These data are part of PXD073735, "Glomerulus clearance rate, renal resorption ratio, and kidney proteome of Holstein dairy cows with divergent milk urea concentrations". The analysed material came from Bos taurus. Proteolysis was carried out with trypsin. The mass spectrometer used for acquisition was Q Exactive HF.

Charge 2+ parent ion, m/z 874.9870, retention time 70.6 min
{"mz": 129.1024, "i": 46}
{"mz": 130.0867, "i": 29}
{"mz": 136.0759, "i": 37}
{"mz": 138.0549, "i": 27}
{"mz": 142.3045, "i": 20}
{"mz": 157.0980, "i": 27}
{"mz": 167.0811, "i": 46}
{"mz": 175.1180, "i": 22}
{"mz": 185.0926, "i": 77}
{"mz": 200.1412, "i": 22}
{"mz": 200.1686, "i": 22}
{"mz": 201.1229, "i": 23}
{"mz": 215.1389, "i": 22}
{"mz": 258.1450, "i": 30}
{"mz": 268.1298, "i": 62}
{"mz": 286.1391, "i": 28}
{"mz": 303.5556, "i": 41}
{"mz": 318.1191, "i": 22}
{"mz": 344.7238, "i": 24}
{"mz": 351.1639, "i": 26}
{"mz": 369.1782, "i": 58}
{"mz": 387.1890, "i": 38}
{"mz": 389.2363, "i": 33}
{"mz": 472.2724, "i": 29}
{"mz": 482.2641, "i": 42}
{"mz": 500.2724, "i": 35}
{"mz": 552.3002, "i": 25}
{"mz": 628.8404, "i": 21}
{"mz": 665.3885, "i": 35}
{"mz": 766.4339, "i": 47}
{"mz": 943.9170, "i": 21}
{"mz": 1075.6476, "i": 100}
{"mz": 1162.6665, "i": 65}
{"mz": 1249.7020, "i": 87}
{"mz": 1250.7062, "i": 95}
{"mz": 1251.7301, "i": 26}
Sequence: PSTTLSSPLVTLYLEK
Reliability: confident
Formula: C80H133N17O26
Calculated monoisotopic mass: 1747.9608 Da
Precursor mass error: -0.8 ppm
Order not fixed by the main ion series: P1-S2, P8-V10, L14-K16
Interpreted peaks:
  389.2363 y3
  552.3002 y4
  665.3885 y5
  766.4339 y6
  1075.6476 y9
  1162.6665 y10
  1249.7020 y11
  185.0926 b2
  286.1391 b3
  387.1890 b4
  500.2724 b5
  129.1024 y1-H2O
  130.0867 y1-NH3
  167.0811 b2-H2O
  268.1298 b3-H2O
  369.1782 b4-H2O
  482.2641 b5-H2O
  157.0980 a2
  258.1450 a3
  472.2724 a5
  201.1229 int(LS)
  215.1389 int(TL)
  136.0759 Imm-Y
  1250.7062 y11 iso1